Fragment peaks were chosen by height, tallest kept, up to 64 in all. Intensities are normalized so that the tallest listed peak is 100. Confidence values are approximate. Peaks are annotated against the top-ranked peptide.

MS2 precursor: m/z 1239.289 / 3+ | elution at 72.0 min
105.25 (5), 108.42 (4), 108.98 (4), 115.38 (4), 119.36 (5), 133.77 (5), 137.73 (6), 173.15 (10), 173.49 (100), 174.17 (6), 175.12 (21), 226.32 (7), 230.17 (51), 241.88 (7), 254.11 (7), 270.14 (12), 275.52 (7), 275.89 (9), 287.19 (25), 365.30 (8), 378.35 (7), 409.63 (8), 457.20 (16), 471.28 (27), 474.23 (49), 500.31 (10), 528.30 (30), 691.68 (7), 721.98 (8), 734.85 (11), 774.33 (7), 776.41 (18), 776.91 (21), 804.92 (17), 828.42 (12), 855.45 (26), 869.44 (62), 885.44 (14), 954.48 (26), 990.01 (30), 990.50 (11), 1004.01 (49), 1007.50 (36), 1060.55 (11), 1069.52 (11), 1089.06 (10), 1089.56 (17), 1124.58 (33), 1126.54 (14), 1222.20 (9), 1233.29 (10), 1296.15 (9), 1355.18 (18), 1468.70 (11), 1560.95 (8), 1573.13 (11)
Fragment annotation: nothing assigned
Proposed sequence: unidentified

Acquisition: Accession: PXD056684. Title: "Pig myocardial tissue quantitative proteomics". Organism: Sus scrofa domesticus. Recorded for this sample: strain: Large White; material: myocardial tissue. The protease used was trypsin. Setup: Orbitrap Fusion, HCD.